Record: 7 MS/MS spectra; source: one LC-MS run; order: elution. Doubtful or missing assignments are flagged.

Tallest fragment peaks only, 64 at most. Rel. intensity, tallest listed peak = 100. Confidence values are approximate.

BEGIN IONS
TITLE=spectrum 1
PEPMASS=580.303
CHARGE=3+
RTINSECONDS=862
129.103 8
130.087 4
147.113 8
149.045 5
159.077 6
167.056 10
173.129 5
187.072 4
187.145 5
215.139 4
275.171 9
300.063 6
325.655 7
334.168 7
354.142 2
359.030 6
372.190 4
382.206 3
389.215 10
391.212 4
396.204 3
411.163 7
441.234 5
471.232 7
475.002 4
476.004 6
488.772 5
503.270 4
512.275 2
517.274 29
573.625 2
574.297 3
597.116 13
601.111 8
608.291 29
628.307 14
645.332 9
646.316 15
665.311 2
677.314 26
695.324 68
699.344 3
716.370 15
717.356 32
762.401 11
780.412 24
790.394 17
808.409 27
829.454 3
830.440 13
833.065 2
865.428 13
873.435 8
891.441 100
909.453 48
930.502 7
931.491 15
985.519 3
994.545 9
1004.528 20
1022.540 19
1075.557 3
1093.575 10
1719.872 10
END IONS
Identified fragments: 147.11 is y1 +K; 275.17 is y3 +GA; 389.22 is y4 +N; 517.27 is y6 +GA; 645.33 is y7 +Q; 716.37 is y8 +A; 829.45 is y9 +L; 930.50 is y10 +T; 187.07 is b2 +DA; 471.23 is b4 +QR; 608.29 is b5 +H; 695.32 is b6 +S; 808.41 is b7 +L; 909.45 is b8 +T; 1022.54 is b9 +L; 1093.58 is b10 +A; 129.10 is y1-H2O; 130.09 is y1-NH3; 372.19 is y4-NH3; 628.31 is y7-NH3; 699.34 is y8-NH3; 677.31 is b6-H2O; 790.39 is b7-H2O; 891.44 is b8-H2O; 1004.53 is b9-H2O; 1075.56 is b10-H2O; 159.08 is a2; 780.41 is a7; 994.55 is a9; 574.30 is precursor-NH3+++; 187.15 is int. LT-CO; 215.14 is int. LT
First choice: DAQRHSLTLAQGANGAK via the M+1 peak [80%] / DAQRHSLTLAQ[Deamidated]GANGAK [10%]
A deamidated peptide is hard to tell from a heavier isotope of the unmodified one.

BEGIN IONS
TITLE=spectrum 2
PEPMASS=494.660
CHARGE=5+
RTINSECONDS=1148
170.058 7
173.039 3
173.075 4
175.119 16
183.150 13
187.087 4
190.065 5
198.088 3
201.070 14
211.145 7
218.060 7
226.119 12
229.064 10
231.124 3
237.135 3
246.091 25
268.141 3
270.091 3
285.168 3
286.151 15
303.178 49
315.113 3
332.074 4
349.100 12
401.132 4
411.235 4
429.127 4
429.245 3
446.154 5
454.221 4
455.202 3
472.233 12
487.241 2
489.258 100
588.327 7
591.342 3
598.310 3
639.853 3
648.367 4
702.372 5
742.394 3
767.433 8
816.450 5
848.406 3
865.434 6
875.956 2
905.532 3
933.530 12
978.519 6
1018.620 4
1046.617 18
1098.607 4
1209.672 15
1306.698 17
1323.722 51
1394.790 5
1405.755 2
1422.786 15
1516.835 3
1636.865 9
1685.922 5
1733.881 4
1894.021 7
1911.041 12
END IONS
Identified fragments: 175.12 is y1 +R; 303.18 is y2 +Q; 489.26 is y3 +W; 588.33 is y4 +V; 702.37 is y5 +N; 865.43 is y6 +Y; 978.52 is y7 +I; 1685.92 is y14; 1911.04 is y16 +PQ; 246.09 is b2 +MN; 349.10 is b3 +C; 446.15 is b4 +P; 285.17 is y2-H2O; 286.15 is y2-NH3; 472.23 is y3-NH3; 848.41 is y6-NH3; 742.39 is y12-NH3++; 1894.02 is y16-NH3; 229.06 is b2-NH3; 332.07 is b3-NH3; 429.13 is b4-NH3; 173.08 is int. CP-CO; 183.15 is int. PL-CO; 190.07 is int. NC-CO; 201.07 is int. CP; 211.15 is int. PL; 218.06 is int. NC; 226.12 is int. PQ; 237.14 is int. HV; 315.11 is int. NCP; 411.24 is int. PQGK
First choice: MNCPLPQGKTGKHVIYNVWQR [99%]

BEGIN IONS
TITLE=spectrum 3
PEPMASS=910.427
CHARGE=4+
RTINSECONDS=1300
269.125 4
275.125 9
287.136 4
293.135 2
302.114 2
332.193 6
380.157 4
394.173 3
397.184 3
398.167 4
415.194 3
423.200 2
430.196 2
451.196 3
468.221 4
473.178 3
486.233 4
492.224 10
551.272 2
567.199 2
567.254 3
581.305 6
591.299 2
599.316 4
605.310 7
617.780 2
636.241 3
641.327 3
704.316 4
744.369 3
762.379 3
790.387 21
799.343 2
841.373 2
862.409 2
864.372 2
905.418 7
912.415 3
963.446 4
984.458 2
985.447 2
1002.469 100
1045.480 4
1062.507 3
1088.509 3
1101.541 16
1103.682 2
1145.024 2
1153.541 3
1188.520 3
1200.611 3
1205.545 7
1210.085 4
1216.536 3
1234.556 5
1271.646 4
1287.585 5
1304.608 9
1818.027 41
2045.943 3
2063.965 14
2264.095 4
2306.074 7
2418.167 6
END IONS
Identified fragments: 332.19 is y4; 492.22 is y5 +C[Carbamidomethyl]; 605.31 is y6 +L; 790.39 is y8 +GQ; 905.42 is y9 +D; 1002.47 is y10 +P; 1101.54 is y11 +V; 551.27 is y11++; 1200.61 is y12 +V; 1271.65 is y13 +A; 2063.97 is y21; 2306.07 is y23 +NQ; 1153.54 is y23++; 287.14 is b4; 415.19 is b5 +Q; 486.23 is b6 +A; 599.32 is b7 +L; 762.38 is b8 +Y; 1234.56 is b12; 984.46 is y10-H2O; 985.45 is y10-NH3; 1145.02 is y23-NH3++; 269.13 is b4-H2O; 397.18 is b5-H2O; 398.17 is b5-NH3; 468.22 is b6-H2O; 581.31 is b7-H2O; 744.37 is b8-H2O; 1045.48 is b10-H2O; 1216.54 is b12-H2O; 302.11 is int. DW; 473.18 is int. DWNG
First choice: AGGTQALYDWNGVNQGNANGNHQAVVPDGQLC[Carbamidomethyl]GAGK [90%]

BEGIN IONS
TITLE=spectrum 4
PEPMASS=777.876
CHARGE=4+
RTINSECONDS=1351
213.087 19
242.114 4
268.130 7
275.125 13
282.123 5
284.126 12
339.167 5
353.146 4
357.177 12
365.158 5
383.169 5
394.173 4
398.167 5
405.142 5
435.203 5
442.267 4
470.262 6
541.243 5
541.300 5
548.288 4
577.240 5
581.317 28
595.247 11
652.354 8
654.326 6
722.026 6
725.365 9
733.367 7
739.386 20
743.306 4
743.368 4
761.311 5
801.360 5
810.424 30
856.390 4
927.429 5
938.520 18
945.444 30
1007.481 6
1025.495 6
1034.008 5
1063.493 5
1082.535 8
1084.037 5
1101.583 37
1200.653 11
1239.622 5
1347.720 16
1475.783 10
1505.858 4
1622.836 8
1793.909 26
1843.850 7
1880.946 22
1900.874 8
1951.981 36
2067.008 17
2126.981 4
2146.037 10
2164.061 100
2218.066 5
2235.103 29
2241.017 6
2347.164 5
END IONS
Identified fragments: 581.32 is y5; 652.35 is y6 +A; 739.39 is y7 +S; 810.42 is y8 +A; 938.52 is y9 +K; 1101.58 is y10 +Y; 1200.65 is y11 +V; 1347.72 is y12 +F; 1475.78 is y13 +Q; 1622.84 is y14 +F; 1793.91 is y16 +GN; 1880.95 is y17 +S; 1951.98 is y18 +A; 2067.01 is y19 +D; 1034.01 is y19++; 2164.06 is y20 +P; 1082.54 is y20++; 722.03 is y20+++; 2235.10 is y21 +A; 405.14 is b3 +SDW[Oxidation]; 761.31 is b7; 1025.50 is y19-NH3++; 2146.04 is y20-H2O; 2218.07 is y21-NH3; 743.31 is b7-H2O; 856.39 is b8-H2O; 927.43 is b9-H2O; 213.09 is int. PD; 284.13 is int. APD; 357.18 is int. PSTA; 470.26 is int. PSTAI; 541.30 is int. PSTAIA
First choice: SDW[Oxidation]PSTAIAPDASGNFQFVYKASAPHATR [70%] / none of these [30%]

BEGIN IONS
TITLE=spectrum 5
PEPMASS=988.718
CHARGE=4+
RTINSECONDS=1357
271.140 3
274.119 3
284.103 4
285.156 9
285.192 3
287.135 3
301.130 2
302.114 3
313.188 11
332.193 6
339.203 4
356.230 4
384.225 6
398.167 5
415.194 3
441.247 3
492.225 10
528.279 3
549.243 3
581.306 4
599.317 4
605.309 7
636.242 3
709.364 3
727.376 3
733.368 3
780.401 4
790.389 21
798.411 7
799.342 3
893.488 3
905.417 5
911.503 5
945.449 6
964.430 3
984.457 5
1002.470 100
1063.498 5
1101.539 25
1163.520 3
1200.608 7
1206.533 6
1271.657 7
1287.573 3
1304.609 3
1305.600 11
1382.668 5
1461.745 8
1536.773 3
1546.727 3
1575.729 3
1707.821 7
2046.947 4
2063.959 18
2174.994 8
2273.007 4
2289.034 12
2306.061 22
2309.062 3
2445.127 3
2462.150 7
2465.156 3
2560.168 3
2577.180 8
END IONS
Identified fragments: 332.19 is y4; 492.23 is y5 +C[Carbamidomethyl]; 605.31 is y6 +L; 733.37 is y7 +Q; 790.39 is y8 +G; 905.42 is y9 +D; 1002.47 is y10 +P; 1101.54 is y11 +V; 1200.61 is y12 +V; 1536.77 is y15 +HQA; 1707.82 is y17 +GN; 2063.96 is y21; 2306.06 is y23 +NQ; 2462.15 is y25 +GV; 2577.18 is y26 +N[Deamidated]; 313.19 is b4; 384.23 is b5 +A; 441.25 is b6 +G; 599.32 is b8 +GT; 727.38 is b9 +Q; 798.41 is b10 +A; 911.50 is b11 +L; 1382.67 is y14-NH3; 2046.95 is y21-NH3; 2174.99 is y22-NH3; 2289.03 is y23-NH3; 2445.13 is y25-NH3; 2560.17 is y26-NH3; 581.31 is b8-H2O; 709.36 is b9-H2O; 780.40 is b10-H2O; 893.49 is b11-H2O; 285.19 is a4; 356.23 is a5; 984.46 is precursor-NH3++++; 271.14 is int. GVN; 274.12 is int. DW-CO; 287.14 is int. GTQ; 302.11 is int. DW; 398.17 is int. PDGQ
First choice: AAVAAGGTQALYDWN[Deamidated]GVNQGNANGNHQAVVPDGQLC[Carbamidomethyl]GAGK [35%] / AAVAAGGTQALYDWNGVNQGNAN[Deamidated]GNHQAVVPDGQLC[Carbamidomethyl]GAGK [30%] / AAVAAGGTQALYDWNGVN[Deamidated]QGNANGNHQAVVPDGQLC[Carbamidomethyl]GAGK [10%] / AAVAAGGTQALYDWNGVNQGN[Deamidated]ANGNHQAVVPDGQLC[Carbamidomethyl]GAGK [10%] / none of these [15%]

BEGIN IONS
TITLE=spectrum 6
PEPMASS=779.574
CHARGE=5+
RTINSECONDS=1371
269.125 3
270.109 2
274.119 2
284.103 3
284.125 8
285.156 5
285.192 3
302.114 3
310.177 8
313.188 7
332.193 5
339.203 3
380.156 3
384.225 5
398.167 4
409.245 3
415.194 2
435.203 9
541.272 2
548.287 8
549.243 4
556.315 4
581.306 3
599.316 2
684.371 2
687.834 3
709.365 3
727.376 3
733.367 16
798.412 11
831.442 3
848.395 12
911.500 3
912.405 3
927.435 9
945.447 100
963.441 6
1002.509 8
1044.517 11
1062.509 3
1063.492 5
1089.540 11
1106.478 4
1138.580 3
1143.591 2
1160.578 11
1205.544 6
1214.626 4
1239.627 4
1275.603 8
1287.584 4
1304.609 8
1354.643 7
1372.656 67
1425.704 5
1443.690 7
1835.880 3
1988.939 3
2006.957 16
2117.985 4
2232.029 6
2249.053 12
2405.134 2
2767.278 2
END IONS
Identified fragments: 332.19 is y4; 435.20 is y5 +C; 548.29 is y6 +L; 733.37 is y8 +GQ; 848.40 is y9 +D; 945.45 is y10 +P; 1044.52 is y11 +V; 1143.59 is y12 +V; 1214.63 is y13 +A; 1835.88 is y19; 2006.96 is y21 +GN; 2249.05 is y23 +NQ; 2405.13 is y25 +GV; 313.19 is b4; 384.23 is b5 +A; 599.32 is b8 +GGT; 727.38 is b9 +Q; 798.41 is b10 +A; 911.50 is b11 +L; 927.44 is y10-H2O; 1988.94 is y21-H2O; 2117.99 is y22-NH3; 2232.03 is y23-NH3; 581.31 is b8-H2O; 709.37 is b9-H2O; 285.19 is a4; 270.11 is int. PDG; 274.12 is int. DW-CO; 302.11 is int. DW; 398.17 is int. PDGQ
First choice: AAVAAGGTQALYDWNGVNQGNANGNHQAVVPDGQLCGAGK [90%]

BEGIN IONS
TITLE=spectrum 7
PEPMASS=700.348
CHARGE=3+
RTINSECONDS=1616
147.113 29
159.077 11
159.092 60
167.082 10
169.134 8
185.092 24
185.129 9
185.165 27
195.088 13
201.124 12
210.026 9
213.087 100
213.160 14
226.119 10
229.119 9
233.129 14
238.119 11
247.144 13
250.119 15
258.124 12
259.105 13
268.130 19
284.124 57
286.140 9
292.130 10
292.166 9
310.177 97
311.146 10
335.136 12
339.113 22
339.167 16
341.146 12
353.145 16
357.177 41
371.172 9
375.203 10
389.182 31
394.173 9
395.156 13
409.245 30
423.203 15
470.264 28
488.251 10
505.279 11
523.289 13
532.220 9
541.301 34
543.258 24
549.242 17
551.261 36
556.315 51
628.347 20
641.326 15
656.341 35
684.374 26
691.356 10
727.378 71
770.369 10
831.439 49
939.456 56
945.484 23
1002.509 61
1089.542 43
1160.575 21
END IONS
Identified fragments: 147.11 is y1 +K; 310.18 is y2 +Y; 409.25 is y3 +V; 556.32 is y4 +F; 684.37 is y5 +Q; 831.44 is y6 +F; 945.48 is y7 +N; 1002.51 is y8 +G; 1089.54 is y9 +S; 1160.58 is y10 +A; 371.17 is b3 +WPS; 543.26 is b5 +TA; 656.34 is b6 +I; 727.38 is b7 +A; 939.46 is b9 +PD; 292.17 is y2-H2O; 628.35 is a6; 159.08 is int. AS; 167.08 is int. PS-H2O; 185.09 is int. PS; 185.13 is int. AI; 213.09 is int. PD; 247.14 is int. FV; 259.11 is int. SGN; 268.13 is int. PST-H2O; 284.12 is int. APD; 286.14 is int. PST; 357.18 is int. PSTA; 375.20 is int. QFV; 423.20 is int. FQF; 470.26 is int. PSTAI; 541.30 is int. PSTAIA; 159.09 is Imm-W
First choice: WPSTAIAPDASGNFQFVYK [99%]

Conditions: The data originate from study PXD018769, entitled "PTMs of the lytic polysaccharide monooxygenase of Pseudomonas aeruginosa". Origin (species): Pseudomonas aeruginosa. Conditions of this sample: material: purified CbpD protein. The peptides come from proteins digested with trypsin. The mass spectrometer was Q Exactive.